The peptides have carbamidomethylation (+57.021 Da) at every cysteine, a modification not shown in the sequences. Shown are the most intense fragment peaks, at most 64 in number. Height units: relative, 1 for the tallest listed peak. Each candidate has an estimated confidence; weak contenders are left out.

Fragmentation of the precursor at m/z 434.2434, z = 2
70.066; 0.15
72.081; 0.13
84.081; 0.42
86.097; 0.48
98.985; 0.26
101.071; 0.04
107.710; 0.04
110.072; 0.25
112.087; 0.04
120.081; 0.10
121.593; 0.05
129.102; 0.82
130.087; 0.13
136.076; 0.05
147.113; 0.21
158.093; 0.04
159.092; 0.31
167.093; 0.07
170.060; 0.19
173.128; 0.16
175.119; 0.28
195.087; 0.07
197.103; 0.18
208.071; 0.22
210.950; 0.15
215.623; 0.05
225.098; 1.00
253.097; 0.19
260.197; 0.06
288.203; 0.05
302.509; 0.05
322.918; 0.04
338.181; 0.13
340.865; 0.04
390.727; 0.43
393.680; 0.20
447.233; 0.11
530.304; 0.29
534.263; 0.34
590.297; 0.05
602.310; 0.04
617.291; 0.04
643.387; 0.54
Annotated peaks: 175.119 y1+ +R; 288.203 y2+ +I; 530.304 y4+ +NQ; 643.387 y5+ +L; 390.727 y6++ +H; 225.098 b2+ +SH; 338.181 b3+ +L; 158.093 y1-NH3+; 197.103 a2+; 86.097 immonium L/I; 101.071 immonium Q; 110.072 immonium H; 112.087 immonium R-NH3
Ranking:
1) SHLNQIR	very high
PTMs: none; Mass error: -0.0 ppm; Intensity explained: 44%; Observed mass: 866.472 Da

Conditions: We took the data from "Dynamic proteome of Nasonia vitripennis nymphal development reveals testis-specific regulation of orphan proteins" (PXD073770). Sample: Nasonia vitripennis. Proteins were digested with trypsin. Spectra from Q Exactive HF.